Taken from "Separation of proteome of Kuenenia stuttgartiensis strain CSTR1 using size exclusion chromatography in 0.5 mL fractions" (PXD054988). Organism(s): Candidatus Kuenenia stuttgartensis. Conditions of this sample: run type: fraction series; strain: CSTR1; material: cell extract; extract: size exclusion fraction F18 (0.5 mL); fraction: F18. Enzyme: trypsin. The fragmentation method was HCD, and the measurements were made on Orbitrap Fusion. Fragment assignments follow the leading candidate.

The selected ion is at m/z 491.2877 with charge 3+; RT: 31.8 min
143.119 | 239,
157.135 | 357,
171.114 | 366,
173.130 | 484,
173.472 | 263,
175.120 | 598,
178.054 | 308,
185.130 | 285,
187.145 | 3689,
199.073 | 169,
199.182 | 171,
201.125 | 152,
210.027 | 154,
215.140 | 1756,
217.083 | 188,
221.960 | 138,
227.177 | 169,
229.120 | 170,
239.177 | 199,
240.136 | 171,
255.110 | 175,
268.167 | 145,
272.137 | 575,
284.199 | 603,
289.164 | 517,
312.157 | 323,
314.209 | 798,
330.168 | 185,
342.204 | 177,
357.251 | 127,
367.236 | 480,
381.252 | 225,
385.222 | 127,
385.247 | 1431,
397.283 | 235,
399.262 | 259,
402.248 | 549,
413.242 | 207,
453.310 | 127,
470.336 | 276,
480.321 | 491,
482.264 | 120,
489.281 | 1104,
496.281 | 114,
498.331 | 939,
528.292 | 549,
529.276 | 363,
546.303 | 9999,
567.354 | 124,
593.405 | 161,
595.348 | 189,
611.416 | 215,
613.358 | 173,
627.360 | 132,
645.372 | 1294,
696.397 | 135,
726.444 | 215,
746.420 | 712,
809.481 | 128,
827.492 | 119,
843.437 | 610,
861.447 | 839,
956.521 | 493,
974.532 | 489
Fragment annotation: 143.119 -> int. VA-CO | 157.135 -> int. AI-CO | 171.114 -> int. VA | 173.130 -> int. TV-CO | 175.120 -> y1 | 185.130 -> int. AI | 187.145 -> a2 | 199.073 -> int. DT-H2O | 199.182 -> int. IL-CO | 201.125 -> int. TV | 215.140 -> b2 | 217.083 -> int. DT | 227.177 -> int. IL | 229.120 -> int. LD | 272.137 -> y2-NH3 | 284.199 -> int. LVA | 289.164 -> y2 | 312.157 -> int. LDT-H2O | 314.209 -> b3 | 330.168 -> int. LDT | 342.204 -> int. ILD | 357.251 -> a4 | 367.236 -> b4-H2O | 385.222 -> y3-NH3 | 385.247 -> b4 | 397.283 -> int. LVAI | 402.248 -> y3 | 413.242 -> int. AILD | 470.336 -> a5 | 480.321 -> b5-H2O | 489.281 -> y4 | 498.331 -> b5 | 528.292 -> y5-H2O | 529.276 -> y5-NH3 | 546.303 -> y5 | 593.405 -> b6-H2O | 611.416 -> b6 | 627.360 -> y6-H2O | 645.372 -> y6 | 726.444 -> b7 | 746.420 -> y7 | 809.481 -> b8-H2O | 827.492 -> b8 | 843.437 -> y8-H2O | 861.447 -> y8 | 956.521 -> y9-H2O | 974.532 -> y9
Peptide call: TLVAILDTVGSINR - almost certain, 99%
Chemical formula: C64H114N18O21 | Backbone bonds with an ion: 12 of 13 | Observed mass: 1470.841 Da | Residues the ladder does not order: T1-L2